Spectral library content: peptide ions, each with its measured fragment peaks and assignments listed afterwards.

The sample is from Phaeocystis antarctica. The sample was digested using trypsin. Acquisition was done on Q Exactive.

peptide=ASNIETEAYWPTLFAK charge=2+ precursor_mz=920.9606
• m=1455.722 h=13
• m=1437.702 h=6 [y12-H2O]
• m=1327.674 h=7
• m=1326.640 h=23
• m=1225.622 h=13 [y10]
• m=1096.581 h=20 [y9]
• m=1041.532 h=6
• m=1026.527 h=7
• m=1025.539 h=25 [y8]
• m=995.476 h=5
• m=954.496 h=17
• m=862.478 h=31 [y7]
• m=676.400 h=100 [y6]
• m=530.292 h=6 [int PTLFA]
• m=498.216 h=5 [b5-NH3]
• m=497.236 h=4 [b5-H2O]
• m=478.298 h=13 [y4]
• m=431.262 h=6
• m=386.202 h=12 [b4]
• m=365.217 h=27 [y3]
• m=358.207 h=21 [a4]
• m=357.175 h=5 [int NIE]
• m=341.178 h=6
• m=312.189 h=6 [int PTL]
• m=294.180 h=7 [int PTL-H2O]
• m=273.118 h=44 [b3]
• m=272.168 h=5
• m=270.144 h=4
• m=255.107 h=13 [b3-H2O]
• m=228.133 h=6 [int NI]
• m=218.149 h=17 [y2]
• m=202.081 h=14 [int SN]
• m=201.086 h=5 [int EA]
• m=200.138 h=21 [y2-H2O]
• m=199.107 h=5 [int PT]
• m=175.118 h=12
• m=159.091 h=5 [immonium W]
• m=147.112 h=13 [y1]
• m=136.075 h=17 [immonium Y]
• m=129.101 h=15 [y1-H2O]
Conf.: 99%

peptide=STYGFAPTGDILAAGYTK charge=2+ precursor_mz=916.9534
• m=1481.768 h=9 [y15]
• m=1377.696 h=13
• m=1277.674 h=30 [y13]
• m=1206.634 h=100 [y12]
• m=1188.622 h=9 [y12-H2O]
• m=1120.555 h=12
• m=1109.583 h=11 [y11]
• m=1008.535 h=13 [y10]
• m=836.487 h=14 [y8]
• m=739.398 h=10
• m=723.402 h=16 [y7]
• m=704.383 h=7
• m=668.367 h=9
• m=610.319 h=26 [y6]
• m=603.820 h=12 [y12^2]
• m=597.323 h=9 [int PTGDIL]
• m=591.255 h=11
• m=539.282 h=22 [y5]
• m=538.227 h=8 [b5-H2O]
• m=528.245 h=8
• m=520.219 h=8
• m=484.240 h=11 [int PTGDI]
• m=468.245 h=19 [y4]
• m=463.238 h=8
• m=456.246 h=7
• m=439.196 h=7 [int YGFA]
• m=409.171 h=13 [b4]
• m=391.160 h=10 [b4-H2O]
• m=371.155 h=25 [int PTGD]
• m=368.159 h=24 [int YGF]
• m=342.176 h=17
• m=334.138 h=11 [b3-H2O]
• m=323.138 h=10
• m=291.132 h=7
• m=263.138 h=7
• m=248.160 h=9 [y2]
• m=243.108 h=8
• m=221.091 h=10 [int YG]
• m=214.118 h=10
• m=136.075 h=54 [immonium Y]
Conf.: 99%

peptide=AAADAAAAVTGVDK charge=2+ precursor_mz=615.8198
• m=1088.558 h=7 [y12]
• m=1017.513 h=14 [y11]
• m=902.493 h=13 [y10]
• m=831.457 h=26 [y9]
• m=815.432 h=7
• m=786.418 h=7
• m=760.418 h=39 [y8]
• m=689.379 h=29 [y7]
• m=618.347 h=17 [y6]
• m=519.276 h=30 [y5]
• m=418.227 h=18 [y4]
• m=400.179 h=23 [b5]
• m=382.172 h=9 [b5-H2O]
• m=373.171 h=7 [int TGVD]
• m=355.160 h=16
• m=329.146 h=39 [b4]
• m=311.134 h=11 [b4-H2O]
• m=285.155 h=11 [int AAAA]
• m=284.124 h=8
• m=283.140 h=9
• m=262.140 h=17 [y2]
• m=258.108 h=45 [int AAD]
• m=240.133 h=8
• m=214.118 h=39 [b3]
• m=212.103 h=7
• m=187.071 h=17 [int AD]
• m=185.165 h=11
• m=175.119 h=7
• m=173.128 h=7
• m=171.113 h=7 [int AV]
• m=169.097 h=23
• m=159.076 h=7 [int TG]
• m=147.113 h=13 [y1]
• m=143.081 h=100 [b2]
• m=141.102 h=9
• m=136.076 h=8
• m=130.086 h=7 [y1-NH3]
• m=129.102 h=16 [y1-H2O]
• m=115.087 h=56 [a2]
• m=86.097 h=29
Conf.: 99%

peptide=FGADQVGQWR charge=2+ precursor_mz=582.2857
• m=1016.488 h=7 [y9]
• m=888.431 h=8 [y7]
• m=805.428 h=10
• m=773.409 h=9 [y6]
• m=765.358 h=13
• m=706.363 h=7
• m=645.347 h=13 [y5]
• m=546.280 h=35 [y4]
• m=357.176 h=7
• m=248.161 h=13
• m=244.092 h=12 [int GAD]
• m=228.134 h=18
• m=215.139 h=8
• m=211.107 h=7
• m=205.097 h=25 [b2]
• m=201.123 h=12
• m=200.139 h=45
• m=187.072 h=9
• m=185.165 h=9
• m=183.113 h=16
• m=177.102 h=9 [a2]
• m=175.119 h=23 [y1]
• m=171.113 h=11
• m=169.097 h=15
• m=155.118 h=7
• m=147.113 h=21
• m=143.118 h=28
• m=141.103 h=12
• m=136.076 h=17
• m=130.087 h=13
• m=129.102 h=37
• m=129.066 h=9
• m=120.081 h=70 [immonium F]
• m=110.072 h=11
• m=102.056 h=15
• m=101.071 h=16 [immonium Q]
• m=88.040 h=15 [immonium D]
• m=86.097 h=100
• m=84.081 h=22
• m=84.045 h=18 [immonium Q-NH3]
Conf.: 99%